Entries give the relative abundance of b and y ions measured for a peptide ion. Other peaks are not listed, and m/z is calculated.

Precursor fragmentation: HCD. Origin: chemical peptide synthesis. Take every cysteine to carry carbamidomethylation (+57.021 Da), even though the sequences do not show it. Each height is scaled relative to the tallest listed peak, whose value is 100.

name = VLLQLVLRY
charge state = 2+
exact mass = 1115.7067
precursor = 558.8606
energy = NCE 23
{182.08, 11} y1
{213.16, 61} b2
{326.24, 22} b3
{338.18, 20} y2
{396.24, 6} y6++
{451.27, 26} y3
{452.78, 59} y7++
{454.30, 20} b4
{468.32, 100} b8++
{509.33, 7} y8++
{550.33, 45} y4
{567.39, 21} b5
{663.42, 55} y5
{666.45, 14} b6
{779.54, 8} b7
{791.48, 63} y6
{904.56, 79} y7
{935.64, 12} b8
{1017.65, 7} y8

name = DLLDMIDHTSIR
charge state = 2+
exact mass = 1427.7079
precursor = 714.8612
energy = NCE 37
{175.12, 25} y1
{229.12, 91} b2
{364.69, 14} y6++
{457.23, 20} b4
{476.28, 17} y4
{544.26, 12} y9++
{613.34, 100} y5
{728.37, 48} y6
{841.45, 31} y7
{972.49, 32} y8
{1087.52, 40} y9
{1200.60, 20} y10

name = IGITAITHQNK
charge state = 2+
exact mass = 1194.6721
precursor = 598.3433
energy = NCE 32
{147.11, 7} y1
{171.11, 29} b2
{261.16, 12} y2
{284.20, 15} b3
{314.16, 2} y5++
{370.71, 6} y6++
{385.24, 11} b4
{389.21, 17} y3
{406.22, 11} y7++
{456.28, 18} b5
{456.75, 45} y8++
{513.29, 19} y9++
{525.29, 1} b10++
{526.27, 36} y4
{541.80, 39} y10++
{569.37, 2} b6
{627.32, 70} y5
{740.40, 52} y6
{807.47, 2} b8
{811.44, 65} y7
{912.49, 100} y8
{935.53, 4} b9
{1025.57, 7} y9
{1049.57, 3} b10
{1082.60, 25} y10

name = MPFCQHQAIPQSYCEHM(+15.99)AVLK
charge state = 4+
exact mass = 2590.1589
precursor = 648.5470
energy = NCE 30
{147.11, 19} y1
{229.10, 2} b2
{260.20, 19} y2
{357.70, 3} y6++
{359.27, 2} y3
{376.17, 3} b3
{401.16, 2} b6++
{430.30, 3} y4
{465.19, 29} b7++
{493.56, 17} y12+++
{500.71, 53} b8++
{557.25, 11} b9++
{577.34, 5} y5
{583.77, 2} y9++
{627.29, 10} y10++
{691.32, 5} y11++
{713.32, 2} b12++
{714.40, 7} y6
{739.34, 7} y18+++
{739.84, 100} y12++
{788.36, 10} y19+++
{796.38, 9} y13++
{801.32, 13} b6
{820.71, 27} y20+++
{831.90, 3} y14++
{843.44, 6} y7
{964.46, 3} y16++
{1000.41, 9} b8
{1003.47, 9} y8
{1113.50, 12} b9
{1166.53, 5} y9
{1253.57, 10} y10
{1478.68, 6} y12

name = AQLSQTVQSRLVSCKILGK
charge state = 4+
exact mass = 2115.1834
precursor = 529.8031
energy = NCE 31
{147.11, 12} y1
{200.10, 100} b2
{204.13, 11} y2
{313.19, 11} b3
{317.22, 15} y3
{400.22, 2} b4
{403.23, 3} y7++
{430.30, 7} y4
{452.77, 1} y8++
{463.61, 3} y12+++
{528.28, 2} b5
{558.40, 2} y5
{573.00, 7} y15+++
{587.36, 3} y10++
{602.01, 14} y16+++
{630.88, 19} y11++
{639.70, 13} y17+++
{694.91, 53} y12++
{718.43, 3} y6
{744.44, 37} y13++
{794.96, 79} y14++
{805.46, 12} y7
{856.45, 1} b8
{858.99, 28} y15++
{900.49, 2} b16++
{902.51, 31} y16++
{904.53, 3} y8

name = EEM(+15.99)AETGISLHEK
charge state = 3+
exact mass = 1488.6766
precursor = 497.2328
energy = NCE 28
{147.11, 7} y1
{207.11, 4} y3++
{259.09, 3} b2
{263.65, 2} y4++
{276.16, 8} y2
{307.17, 25} y5++
{363.71, 7} y6++
{392.22, 9} y7++
{406.13, 2} b3
{413.21, 19} y3
{442.75, 40} y8++
{507.27, 16} y9++
{526.30, 15} y4
{542.79, 48} y10++
{613.33, 100} y5
{616.30, 29} y11++
{726.41, 11} y6
{764.28, 8} b7
{783.44, 23} y7
{884.48, 19} y8
{1013.53, 4} y9

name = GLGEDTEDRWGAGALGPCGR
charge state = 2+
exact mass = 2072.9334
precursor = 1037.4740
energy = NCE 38
{171.11, 9} b2
{175.12, 21} y1
{228.13, 13} b3
{232.14, 10} y2
{472.20, 23} b5
{489.22, 10} y4
{546.25, 36} y5
{629.32, 100} y12++
{659.33, 14} y6
{686.83, 33} y13++
{730.37, 9} y7
{751.35, 3} y14++
{787.39, 21} y8
{801.88, 75} y15++
{858.43, 11} y9
{859.39, 17} y16++
{915.45, 41} y10
{973.42, 14} b9
{1101.53, 44} y11
{1344.58, 4} b13
{1415.62, 4} b14
{1528.70, 3} b15
{1585.72, 5} b16

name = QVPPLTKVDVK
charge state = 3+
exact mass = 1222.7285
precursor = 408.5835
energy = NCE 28
{147.11, 18} y1
{228.13, 7} b2
{246.18, 71} y2
{345.21, 2} y6++
{361.21, 3} y3
{401.76, 2} y7++
{422.24, 1} b4
{450.28, 30} y8++
{460.28, 7} y4
{498.81, 100} y9++
{588.37, 4} y5
{689.42, 10} y6
{802.50, 3} y7
{899.56, 9} y8

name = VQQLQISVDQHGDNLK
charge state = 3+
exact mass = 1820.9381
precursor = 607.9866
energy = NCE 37
{147.11, 37} y1
{228.13, 100} b2
{260.20, 10} y2
{342.18, 8} y6++
{356.19, 31} b3
{374.24, 22} y3
{406.21, 3} y7++
{463.72, 16} y8++
{469.28, 7} b4
{489.27, 7} y4
{513.25, 13} y9++
{546.29, 64} y5
{556.77, 35} y10++
{613.31, 16} y11++
{677.34, 4} y12++
{683.35, 60} y6
{733.88, 4} y13++
{811.41, 21} y7
{926.43, 51} y8
{1025.50, 22} y9
{1112.53, 86} y10
{1225.62, 41} y11
{1353.68, 3} y12
{1448.71, 3} b13

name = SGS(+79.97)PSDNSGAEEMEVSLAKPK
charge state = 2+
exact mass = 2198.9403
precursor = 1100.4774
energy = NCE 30
{244.17, 49} y2
{312.06, 5} b3
{372.26, 19} y3
{443.30, 19} y4
{556.38, 13} y5
{643.41, 35} y6
{742.48, 14} y7
{795.40, 7} y15++
{852.91, 6} y16++
{871.52, 10} y8
{944.95, 100} y18++
{1002.57, 20} y9
{1131.61, 16} y10
{1260.65, 15} y11
{1331.69, 8} y12
{1388.71, 18} y13
{1475.74, 13} y14
{1589.78, 6} y15

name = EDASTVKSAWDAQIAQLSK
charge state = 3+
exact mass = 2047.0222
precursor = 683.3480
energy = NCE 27
{147.11, 8} y1
{234.14, 23} y2
{245.08, 23} b2
{316.11, 9} b3
{330.21, 5} y6++
{347.23, 20} y3
{394.24, 4} y7++
{403.15, 3} b4
{429.76, 5} y8++
{475.29, 19} y4
{504.19, 2} b5
{538.26, 2} b10++
{546.32, 100} y5
{580.31, 3} y10++
{595.77, 10} b11++
{603.26, 4} b6
{631.29, 6} b12++
{659.41, 83} y6
{695.32, 6} b13++
{723.39, 17} y13++
{751.86, 1} b14++
{772.93, 9} y14++
{787.47, 40} y7
{818.39, 2} b8
{823.45, 14} y15++
{858.50, 32} y8
{866.97, 20} y16++
{889.43, 12} b9
{902.48, 26} y17++
{907.95, 2} b17++
{960.00, 5} y18++
{973.53, 29} y9
{1075.51, 5} b10
{1159.61, 6} y10
{1190.53, 7} b11
{1230.65, 2} y11
{1261.57, 5} b12
{1317.68, 7} y12
{1389.63, 3} b13
{1445.77, 2} y13

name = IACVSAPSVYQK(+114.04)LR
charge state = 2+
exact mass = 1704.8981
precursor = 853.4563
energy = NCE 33
{175.12, 4} y1
{185.13, 6} b2
{288.20, 2} y2
{345.16, 27} b3
{444.23, 1} b4
{530.34, 3} y3
{531.26, 1} b5
{552.81, 5} y8++
{602.30, 1} b6
{658.40, 3} y4
{821.46, 11} y5
{920.53, 4} y6
{1007.56, 6} y7
{1104.62, 100} y8
{1175.65, 20} y9
{1262.69, 44} y10
{1361.75, 9} y11
{1521.78, 1} y12

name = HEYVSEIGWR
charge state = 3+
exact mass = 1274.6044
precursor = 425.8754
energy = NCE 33
{175.12, 28} y1
{266.16, 3} y4++
{267.11, 42} b2
{361.20, 10} y2
{418.22, 100} y3
{430.17, 37} b3
{529.24, 21} b4
{531.30, 43} y4
{616.27, 6} b5
{660.35, 11} y5
{745.32, 14} b6
{747.38, 7} y6

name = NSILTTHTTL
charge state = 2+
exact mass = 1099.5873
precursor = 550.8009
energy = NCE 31
{132.10, 11} y1
{202.08, 67} b2
{315.17, 76} b3
{471.26, 35} y4
{572.30, 24} y5
{673.35, 72} y6
{786.44, 100} y7
{899.52, 34} y8